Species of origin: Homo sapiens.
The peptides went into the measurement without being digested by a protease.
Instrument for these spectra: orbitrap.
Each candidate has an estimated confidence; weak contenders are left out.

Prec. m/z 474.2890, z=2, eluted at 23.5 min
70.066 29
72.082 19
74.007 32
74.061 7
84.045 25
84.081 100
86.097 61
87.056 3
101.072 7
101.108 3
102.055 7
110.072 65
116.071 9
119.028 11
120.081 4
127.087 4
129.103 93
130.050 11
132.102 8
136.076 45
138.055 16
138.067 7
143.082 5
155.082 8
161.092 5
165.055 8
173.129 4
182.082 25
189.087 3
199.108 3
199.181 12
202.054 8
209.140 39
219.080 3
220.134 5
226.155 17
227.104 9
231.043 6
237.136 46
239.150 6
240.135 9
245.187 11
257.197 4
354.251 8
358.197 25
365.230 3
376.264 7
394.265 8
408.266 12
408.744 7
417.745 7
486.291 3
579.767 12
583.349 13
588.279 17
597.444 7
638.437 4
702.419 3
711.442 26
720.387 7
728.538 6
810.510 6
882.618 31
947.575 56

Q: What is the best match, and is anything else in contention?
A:
#1 HVKPKPEL [0.99]

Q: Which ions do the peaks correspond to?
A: y1 +L at 132.102 | y3 +PE at 358.197 | y4 +K at 486.291 | y5 +P at 583.349 | y6 +K at 711.442 | y7 +V at 810.510 | b2 +HV at 237.136 | b3 +K at 365.230 | b7^2 at 408.744 | a2 at 209.140 | parent at 947.575 | KPK internal at 354.251 | immonium P at 70.066 | immonium V at 72.082 | immonium E-18 at 84.045 | immonium K-17 at 84.081 | immonium L/I at 86.097 | immonium K at 101.108 | immonium E at 102.055 | immonium H at 110.072

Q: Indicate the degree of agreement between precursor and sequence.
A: Since the calculated m/z is 474.2873, the error works out to +3.6 ppm.